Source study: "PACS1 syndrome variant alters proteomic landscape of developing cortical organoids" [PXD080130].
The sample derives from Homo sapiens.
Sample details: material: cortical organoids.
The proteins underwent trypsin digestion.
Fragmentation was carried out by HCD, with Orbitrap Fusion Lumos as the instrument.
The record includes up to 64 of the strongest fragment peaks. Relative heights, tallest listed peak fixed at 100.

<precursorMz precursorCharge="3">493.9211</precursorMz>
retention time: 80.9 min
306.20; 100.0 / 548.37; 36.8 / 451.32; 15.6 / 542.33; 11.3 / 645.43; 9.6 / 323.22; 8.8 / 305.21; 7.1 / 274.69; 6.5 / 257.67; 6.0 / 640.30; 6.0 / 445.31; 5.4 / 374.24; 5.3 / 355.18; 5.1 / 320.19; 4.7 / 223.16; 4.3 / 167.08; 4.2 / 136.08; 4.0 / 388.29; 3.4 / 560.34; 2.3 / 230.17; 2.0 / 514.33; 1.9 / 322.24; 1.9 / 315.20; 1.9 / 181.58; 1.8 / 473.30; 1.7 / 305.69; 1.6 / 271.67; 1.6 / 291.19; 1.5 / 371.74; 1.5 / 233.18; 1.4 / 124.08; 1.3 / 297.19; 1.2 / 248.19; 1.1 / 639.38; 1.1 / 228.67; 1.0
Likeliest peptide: (tmtpro)-S(ph)VS(ph)PPPK(tmtpro)
Match probability: 0.99
Mods: a TMTpro tag on the N-terminus, phosphorylation on S1, phosphorylation on S3 and a TMTpro tag on K7
Precursor mass error: -1.2 ppm
Protein: Serine/arginine-rich splicing factor 6 (SRSF6, Q13247)
Location: 314-320
Neutral mass: 1478.741 Da
Order not fixed by the main ion series: S1-S3
Fragment assignments:
| m/z | ion |
|---|---|
| 274.69 | y2 2+ |
| 305.21 | cleaved tag |
| 323.22 | y3 2+ |
| 371.74 | y4 2+ |
| 451.32 | y1 |
| 473.30 | b2-H3PO4 |
| 548.37 | y2 |
| 640.30 | b3-H3PO4 |
| 645.43 | y3 |